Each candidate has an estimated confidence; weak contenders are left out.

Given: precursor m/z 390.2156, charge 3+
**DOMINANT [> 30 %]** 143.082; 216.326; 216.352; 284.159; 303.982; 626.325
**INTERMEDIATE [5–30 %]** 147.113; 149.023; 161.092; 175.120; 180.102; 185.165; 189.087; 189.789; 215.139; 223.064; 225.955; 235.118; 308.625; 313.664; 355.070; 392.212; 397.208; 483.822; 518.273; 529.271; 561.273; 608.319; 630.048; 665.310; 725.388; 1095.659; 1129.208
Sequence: AASTIVPHASSK (0.99)
Calculated mass: 1167.6248 Da
Precursor mass error: +0.2 ppm
Cleavages seen: 7 of 11
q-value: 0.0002
From protein: Septin 9b (septin9b, A0A2R8Q8Y9)
Protein positions: 139-150
Order not shown by the fragments: S3-I5
Interpreted peaks:
y1 +K 147.113
y3^2+ +SS 161.092
y4 +A 392.212
y5 +H 529.271
y6 +P 626.325
y6^2+ 313.664
y7 +V 725.388
b2 +AA 143.082
y6-H2O 608.319

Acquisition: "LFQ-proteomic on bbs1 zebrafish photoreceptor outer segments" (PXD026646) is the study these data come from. The specimen is from Danio rerio. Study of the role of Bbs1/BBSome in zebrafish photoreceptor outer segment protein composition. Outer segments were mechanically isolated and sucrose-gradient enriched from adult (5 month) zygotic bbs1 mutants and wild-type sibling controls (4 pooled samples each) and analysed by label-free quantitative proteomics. Conditions of this sample: material: photoreceptor outer segments (retina); genotype: bbs1 knockout; time: adult, 5 months; extract: sucrose gradient enriched outer segments. Digestion: trypsin. The peptide ions were fragmented by HCD; the mass spectrometer was Q Exactive HF.